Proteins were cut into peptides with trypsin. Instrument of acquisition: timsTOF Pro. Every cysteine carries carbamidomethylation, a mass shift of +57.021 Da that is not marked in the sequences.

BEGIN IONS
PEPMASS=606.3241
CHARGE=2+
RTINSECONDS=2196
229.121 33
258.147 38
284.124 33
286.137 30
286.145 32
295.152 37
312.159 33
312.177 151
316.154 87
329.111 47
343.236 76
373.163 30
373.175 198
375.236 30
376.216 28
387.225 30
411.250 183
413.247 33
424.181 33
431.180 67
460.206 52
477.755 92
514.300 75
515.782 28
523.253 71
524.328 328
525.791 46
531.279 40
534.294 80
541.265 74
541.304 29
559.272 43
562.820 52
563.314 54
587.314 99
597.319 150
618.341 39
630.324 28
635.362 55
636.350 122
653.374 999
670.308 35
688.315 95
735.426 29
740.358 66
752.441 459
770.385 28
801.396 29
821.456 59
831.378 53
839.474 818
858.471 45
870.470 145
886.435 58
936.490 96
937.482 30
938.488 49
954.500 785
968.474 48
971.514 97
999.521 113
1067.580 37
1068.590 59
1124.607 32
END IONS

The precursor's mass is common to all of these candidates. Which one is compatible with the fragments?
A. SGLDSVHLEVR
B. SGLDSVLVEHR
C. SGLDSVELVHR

C

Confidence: 0.99
Explained peaks: y5 653.374; y7 839.474; y8 954.500; y6 752.441; y4 524.328; b4 373.175; y3 411.250; y2 312.177; parent-H2O 2+ 597.319; y5-NH3 636.350; y8-H2O 936.490; b7 688.315; y8 2+ 477.755; y9 2+ 534.294; b6-H2O 541.265; int. DSVE 431.180; y7-H2O 821.456; y5-H2O 635.362; b5 460.206; b6 559.272; a6 531.279; b3 258.147; y2-NH3 295.152; y9 1067.580; b7-H2O 670.308; y10 1124.607; y8-NH3 937.482; b8 801.396